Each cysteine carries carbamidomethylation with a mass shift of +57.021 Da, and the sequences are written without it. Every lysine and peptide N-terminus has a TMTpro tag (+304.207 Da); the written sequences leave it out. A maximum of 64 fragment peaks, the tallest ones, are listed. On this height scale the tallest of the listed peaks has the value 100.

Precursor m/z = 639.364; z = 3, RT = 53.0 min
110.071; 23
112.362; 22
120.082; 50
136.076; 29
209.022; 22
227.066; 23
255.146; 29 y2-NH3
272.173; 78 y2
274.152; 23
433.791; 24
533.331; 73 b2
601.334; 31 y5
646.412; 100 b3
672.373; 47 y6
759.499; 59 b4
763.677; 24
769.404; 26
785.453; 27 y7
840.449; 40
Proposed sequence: VELLQDELALSEPR (confident)
Modified residues: only the fixed ones | Elemental formula: C78[13C]7H143N19[15N]2O28 | Calculated monoisotopic mass: 1915.0587 Da | Matched intensity: 59% | Bonds covered: 7 of 13 | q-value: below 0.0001 | Species: Mus musculus | Residues the ladder does not order: V1-E2, Q5-E7, L10-E12, P13-R14

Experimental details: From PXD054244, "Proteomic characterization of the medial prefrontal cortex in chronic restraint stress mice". Organism of origin: Mus musculus. The sample: material: medial prefrontal cortex. Protease: trypsin. Acquired on Orbitrap Fusion Lumos.